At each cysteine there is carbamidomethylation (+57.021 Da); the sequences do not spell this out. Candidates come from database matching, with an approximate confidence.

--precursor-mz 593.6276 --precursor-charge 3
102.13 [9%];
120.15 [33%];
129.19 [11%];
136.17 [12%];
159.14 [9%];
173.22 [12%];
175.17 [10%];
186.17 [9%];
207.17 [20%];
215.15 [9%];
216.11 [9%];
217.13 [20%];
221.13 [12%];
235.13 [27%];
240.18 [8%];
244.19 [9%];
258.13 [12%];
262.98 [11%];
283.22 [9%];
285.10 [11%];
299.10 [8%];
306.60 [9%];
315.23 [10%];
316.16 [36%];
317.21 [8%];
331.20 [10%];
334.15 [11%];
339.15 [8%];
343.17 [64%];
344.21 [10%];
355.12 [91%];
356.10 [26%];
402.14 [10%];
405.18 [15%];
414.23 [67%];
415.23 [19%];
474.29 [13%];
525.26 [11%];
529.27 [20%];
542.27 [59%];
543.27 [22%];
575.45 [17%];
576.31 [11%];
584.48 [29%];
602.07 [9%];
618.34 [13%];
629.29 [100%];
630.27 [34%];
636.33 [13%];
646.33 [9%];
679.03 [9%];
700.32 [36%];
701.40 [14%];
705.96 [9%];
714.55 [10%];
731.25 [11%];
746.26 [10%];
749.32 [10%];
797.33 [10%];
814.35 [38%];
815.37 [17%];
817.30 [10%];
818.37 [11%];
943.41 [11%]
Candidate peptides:
1. FSVASSGLSENASQAPAR | 0.99
Error: +0.8 ppm | Intensity explained: 55% | Precursor neutral mass: 1777.861 Da
Ion assignments: 175.17 = y1; 343.17 = y3; 414.23 = y4; 542.27 = y5; 629.29 = y6; 700.32 = y7; 814.35 = y8; 943.41 = y9; 235.13 = b2; 334.15 = b3; 405.18 = b4; 636.33 = b7; 749.32 = b8; 525.26 = y5-NH3; 797.33 = y8-NH3; 316.16 = b3-H2O; 818.37 = b9-H2O; 474.29 = b10-H2O^2 or b5-H2O; 120.15 = immonium F; 415.23 = y4 13C; 543.27 = y5 13C; 630.27 = y6 13C; 701.40 = y7 13C; 815.37 = y8 13C

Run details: The sample was digested using trypsin. The data were collected using HCD fragmentation. Low-resolution MS/MS; allow 0.5 m/z on fragment masses.